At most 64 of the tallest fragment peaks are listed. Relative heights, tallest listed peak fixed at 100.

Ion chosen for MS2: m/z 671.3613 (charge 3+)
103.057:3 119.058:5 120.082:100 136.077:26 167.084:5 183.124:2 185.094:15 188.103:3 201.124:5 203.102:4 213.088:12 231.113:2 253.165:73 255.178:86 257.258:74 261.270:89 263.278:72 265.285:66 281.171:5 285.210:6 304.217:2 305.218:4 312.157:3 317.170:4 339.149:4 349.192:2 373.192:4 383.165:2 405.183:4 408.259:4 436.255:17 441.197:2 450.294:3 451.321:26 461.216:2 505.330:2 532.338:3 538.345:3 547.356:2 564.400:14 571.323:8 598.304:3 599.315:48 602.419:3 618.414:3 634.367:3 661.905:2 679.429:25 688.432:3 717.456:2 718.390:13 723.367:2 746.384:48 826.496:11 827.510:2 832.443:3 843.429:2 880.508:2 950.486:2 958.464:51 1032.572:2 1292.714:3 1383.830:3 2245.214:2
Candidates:
- [+304.2071]-MYFPDVEFDIK[+304.2071] (confident, 99%)
Modifications: a TMTpro tag on the N-terminus and a TMTpro tag on K11; Monoisotopic mass: 2011.0622 Da; Precursor mass error: -0.1 ppm; Cleavages seen: 9 of 10; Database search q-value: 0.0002; Measured neutral mass: 2011.062 Da
Matched peaks: 451.321 [y1], 564.400 [y2], 679.429 [y3], 826.496 [y4], 436.255 [b1], 599.315 [b2], 746.384 [b3], 843.429 [b4], 958.464 [b5], 408.259 [a1], 571.323 [a2], 718.390 [a3], 312.157 [internal PDV], 441.197 [internal PDVE], 120.082 [imm(F)], 136.077 [imm(Y)]

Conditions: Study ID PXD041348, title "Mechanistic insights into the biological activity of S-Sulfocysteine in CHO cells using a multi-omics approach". Sampled organism(s): Cricetulus griseus. The sample: run type: fraction series; strain: CHO-K1 GS; material: cells; extract: tryptic peptides, high pH reversed-phase fraction; fraction: fraction 3. The proteins underwent trypsin digestion. Acquisition was done on timsTOF Pro.